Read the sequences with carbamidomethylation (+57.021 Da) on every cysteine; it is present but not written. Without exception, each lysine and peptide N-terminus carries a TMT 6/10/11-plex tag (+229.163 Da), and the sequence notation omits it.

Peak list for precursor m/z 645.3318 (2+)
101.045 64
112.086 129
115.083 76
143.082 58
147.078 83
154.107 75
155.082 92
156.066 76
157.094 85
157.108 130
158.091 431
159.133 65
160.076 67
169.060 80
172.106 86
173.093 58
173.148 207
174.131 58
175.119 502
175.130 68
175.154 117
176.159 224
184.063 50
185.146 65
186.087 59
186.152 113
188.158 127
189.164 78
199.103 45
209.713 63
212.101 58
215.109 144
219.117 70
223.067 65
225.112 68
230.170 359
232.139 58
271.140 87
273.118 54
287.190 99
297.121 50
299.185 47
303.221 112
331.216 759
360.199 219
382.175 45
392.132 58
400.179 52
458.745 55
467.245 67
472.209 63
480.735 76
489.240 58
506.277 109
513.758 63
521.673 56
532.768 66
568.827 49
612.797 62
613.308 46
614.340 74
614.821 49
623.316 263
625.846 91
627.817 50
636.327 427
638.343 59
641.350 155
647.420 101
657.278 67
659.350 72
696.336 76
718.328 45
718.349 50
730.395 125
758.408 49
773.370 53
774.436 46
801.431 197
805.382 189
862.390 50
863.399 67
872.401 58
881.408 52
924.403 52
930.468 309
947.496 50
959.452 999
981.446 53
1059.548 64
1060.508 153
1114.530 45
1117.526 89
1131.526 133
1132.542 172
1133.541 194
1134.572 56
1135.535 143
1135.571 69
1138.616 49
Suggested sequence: TPGSSAAEQGR (prob. 99%)
Molecular formula: C49[13C]4H89N16[15N]O20; Precursor mass error: -6.5 ppm; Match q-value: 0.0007; Protein match: DUF7880 domain-containing protein (HaLaN_08006, A0A699Z012); Residues: 87-97; Observed mass: 1288.649 Da; Stretches of unproven order: none
Identified fragments: immonium R-NH3 (112.086); internal AA (143.082); internal PG (155.082); y1-H2O (157.108); y1-NH3 (158.091); y1 (175.119); internal QG (186.087); cleaved tag (230.170); y2 (232.139); a1 (303.221); b1 (331.216); y3 (360.199); internal AAEQ (400.179); y4-NH3 (472.209); y4 (489.240); y6-H2O (613.308); precursor-H2O++ (636.327); b5-H2O (641.350); b5 (659.350); y7 (718.349); b6 (730.395); b7 (801.431); y8 (805.382); y9 (862.390); b8 (930.468); y10 (959.452)

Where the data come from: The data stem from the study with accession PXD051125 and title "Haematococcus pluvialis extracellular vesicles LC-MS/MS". EVs isolated from culture medium; proteins extracted with an exosome protein kit, reduced with DTT, alkylated with iodoacetamide, trypsin digested, C18 desalted, TMT labelled, HPLC fractionated, LC-MS/MS, MaxQuant. The sample: organism: Haematococcus pluvialis; material: extracellular vesicles from culture medium; treatment: high light (350 µmol/m2/s) and sodium acetate (45 mM) stress; extract: exosome protein extraction kit, tryptic peptides; method: TMT labelling, HPLC fractionation, LC-MS/MS. Protease: trypsin.